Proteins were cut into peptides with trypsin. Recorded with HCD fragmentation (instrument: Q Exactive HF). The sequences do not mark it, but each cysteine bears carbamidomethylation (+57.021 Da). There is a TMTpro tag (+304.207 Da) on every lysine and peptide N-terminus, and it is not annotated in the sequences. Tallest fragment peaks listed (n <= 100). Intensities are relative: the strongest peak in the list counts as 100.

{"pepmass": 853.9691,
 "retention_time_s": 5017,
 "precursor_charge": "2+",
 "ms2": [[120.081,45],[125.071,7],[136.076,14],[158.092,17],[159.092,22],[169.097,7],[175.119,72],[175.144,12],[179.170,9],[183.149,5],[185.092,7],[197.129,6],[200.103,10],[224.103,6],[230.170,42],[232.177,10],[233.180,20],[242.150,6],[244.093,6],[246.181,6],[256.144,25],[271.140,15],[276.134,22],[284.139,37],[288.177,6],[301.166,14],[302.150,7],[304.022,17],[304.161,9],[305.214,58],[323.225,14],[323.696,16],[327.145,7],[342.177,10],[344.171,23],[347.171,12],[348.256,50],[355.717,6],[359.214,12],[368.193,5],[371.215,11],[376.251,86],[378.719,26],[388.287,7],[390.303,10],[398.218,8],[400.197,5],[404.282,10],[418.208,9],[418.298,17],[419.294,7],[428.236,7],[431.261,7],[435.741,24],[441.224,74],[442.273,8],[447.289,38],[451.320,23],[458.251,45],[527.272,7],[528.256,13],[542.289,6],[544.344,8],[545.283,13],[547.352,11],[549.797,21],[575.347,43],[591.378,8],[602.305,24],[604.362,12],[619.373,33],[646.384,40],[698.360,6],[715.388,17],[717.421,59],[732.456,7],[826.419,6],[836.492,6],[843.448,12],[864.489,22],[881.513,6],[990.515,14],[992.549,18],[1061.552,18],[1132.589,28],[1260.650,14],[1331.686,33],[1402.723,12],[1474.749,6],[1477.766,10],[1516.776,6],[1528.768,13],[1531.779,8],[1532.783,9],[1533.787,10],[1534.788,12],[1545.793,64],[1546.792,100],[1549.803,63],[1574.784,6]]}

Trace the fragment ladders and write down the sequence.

The neutral mass is 1705.924 Da for the 2+ precursor at m/z 853.9691.

y series from the C-terminal end, starting value H2O + H+ (19.018):
y1 175.119: +156.101 = R
y3 458.251: +283.132 = a mass that would fit P + W
y4 545.283: +87.032 = S
y5 602.305: +57.022 = G
y6 715.388: +113.083 = L/I
y7 843.448: +128.060 = Q
y8 990.515: +147.067 = F
y9 1061.552: +71.037 = A
y10 1132.589: +71.037 = A
y11 1260.650: +128.061 = Q
y12 1331.686: +71.036 = A
Intact peptide (MH+) less the final y ion: 375.24 = A with the terminal +304.21

b fragments, read from the N-terminus, starting with one proton (1.007):
b1 376.251: +375.244 = A with the terminal +304.21
b2 447.289: +71.038 = A
b3 575.347: +128.058 = Q
b4 646.384: +71.037 = A
b5 717.421: +71.037 = A
b6 864.489: +147.068 = F
b7 992.549: +128.060 = Q

Sequence with mass gaps: AAQAAFQLGS[283.132]R. L is written for L/I.

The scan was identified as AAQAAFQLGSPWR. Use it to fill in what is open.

- PW: calculated 283.132, observed 283.132
Its calculated mass is 1705.922 Da, and the precursor gives 1705.924.

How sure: 99%
Fragment ions: 120.081 immonium F, 158.092 y1-17, 159.092 immonium W, 175.119 y1, 185.092 int(SP), 200.103 int(AQ), 242.150 int(QL), 256.144 int(PW-28), 271.140 int(AQA), 276.134 int(FQ), 284.139 int(PW), 305.214 tag ion, 342.177 int(AQAA), 344.171 y2-17, 347.171 int(AFQ), 348.256 a1, 376.251 b1, 418.208 int(QAAF), 419.294 a2, 441.224 y3-17, 447.289 b2, 458.251 y3, 527.272 y4-18, 528.256 y4-17, 545.283 y4, 547.352 a3, 575.347 b3, 602.305 y5, 646.384 b4, 698.360 y6-17, 715.388 y6, 717.421 b5, 826.419 y7-17, 836.492 a6, 843.448 y7, 864.489 b6, 990.515 y8, 992.549 b7, 1061.552 y9, 1132.589 y10, 1260.650 y11, 1331.686 y12